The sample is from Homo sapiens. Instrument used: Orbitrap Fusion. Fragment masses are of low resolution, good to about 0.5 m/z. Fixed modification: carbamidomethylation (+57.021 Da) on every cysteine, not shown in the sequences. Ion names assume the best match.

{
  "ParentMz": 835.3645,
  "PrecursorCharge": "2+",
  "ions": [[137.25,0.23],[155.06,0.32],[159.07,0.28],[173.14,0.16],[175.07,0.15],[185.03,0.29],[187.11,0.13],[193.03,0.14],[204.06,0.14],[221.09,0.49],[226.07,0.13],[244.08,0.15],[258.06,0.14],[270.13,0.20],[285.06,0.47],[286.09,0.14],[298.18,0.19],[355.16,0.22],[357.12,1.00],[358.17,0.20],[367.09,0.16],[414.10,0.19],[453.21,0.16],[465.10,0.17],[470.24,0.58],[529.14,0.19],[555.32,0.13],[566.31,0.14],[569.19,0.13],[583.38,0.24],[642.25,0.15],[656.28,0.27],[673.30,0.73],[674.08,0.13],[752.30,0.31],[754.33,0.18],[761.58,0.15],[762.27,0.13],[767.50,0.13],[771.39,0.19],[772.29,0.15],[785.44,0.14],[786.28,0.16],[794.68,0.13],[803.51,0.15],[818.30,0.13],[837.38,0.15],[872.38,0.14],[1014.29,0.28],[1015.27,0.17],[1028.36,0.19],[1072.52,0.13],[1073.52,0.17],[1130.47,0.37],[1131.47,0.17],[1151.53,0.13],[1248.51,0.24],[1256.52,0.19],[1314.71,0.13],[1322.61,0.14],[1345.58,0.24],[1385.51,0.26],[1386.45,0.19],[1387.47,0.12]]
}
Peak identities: {"y1": 155.06, "y2": 270.13, "y3": 357.12, "y4": 470.24, "y5": 656.28, "y6": 785.44, "y8": 1028.36, "y10": 1256.52, "y11": 1385.51, "b2": 285.06, "b3": 414.10, "b4": 529.14, "b5": 642.25, "b8": 1014.29, "y4-NH3": 453.21, "immonium W": 159.07, "y3 isotope": 358.17, "b8 isotope": 1015.27, "y11 isotope": 1386.45}
ID: M[+15.9949]HEDINEEWISDK[+8.0142]
Confidence in the match: 99%
Mods: oxidation on M1 and a heavy SILAC label on K13
Molecular formula: C64[13C]6H104N16[15N]2O27S
Theoretical neutral mass: 1668.7181 Da
Error: -2.2 ppm
Matched intensity: 39%
Bond coverage: 10 of 12
Precursor neutral mass: 1668.714 Da
Order taken from the database: M1-H2, N6-E7